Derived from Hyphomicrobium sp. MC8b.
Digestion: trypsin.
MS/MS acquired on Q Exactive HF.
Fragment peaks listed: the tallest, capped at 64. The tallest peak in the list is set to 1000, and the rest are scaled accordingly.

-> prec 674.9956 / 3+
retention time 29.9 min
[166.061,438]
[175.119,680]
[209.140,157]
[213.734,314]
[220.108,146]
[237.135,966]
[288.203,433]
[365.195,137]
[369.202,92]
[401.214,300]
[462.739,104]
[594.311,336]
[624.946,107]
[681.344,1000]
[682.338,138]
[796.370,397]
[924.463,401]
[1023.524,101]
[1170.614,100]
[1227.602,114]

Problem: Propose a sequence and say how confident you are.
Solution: VHQWNMGFVKDSPQGHR
Confidence: 99%

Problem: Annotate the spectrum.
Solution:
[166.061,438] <unknown>
[175.119,680] <y1>
[209.140,157] <a2>
[213.734,314] <unknown>
[220.108,146] <unknown>
[237.135,966] <b2>
[288.203,433] <unknown>
[365.195,137] <b3>
[369.202,92] <y3>
[401.214,300] <unknown>
[462.739,104] <y8^2>
[594.311,336] <y5>
[624.946,107] <unknown>
[681.344,1000] <y6>
[682.338,138] <unknown>
[796.370,397] <b6>
[924.463,401] <y8>
[1023.524,101] <y9>
[1170.614,100] <y10>
[1227.602,114] <b10>

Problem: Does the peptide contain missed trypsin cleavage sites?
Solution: Missed sites: 1, after K10.

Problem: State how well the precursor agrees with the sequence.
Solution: Taking 674.9954 as the calculated m/z, the error equals +0.4 ppm.

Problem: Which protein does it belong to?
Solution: Phospho-2-dehydro-3-deoxyheptonate aldolase (HYPDE_31053, N0BCN6, Hyphomicrobium denitrificans), residues 187 to 203.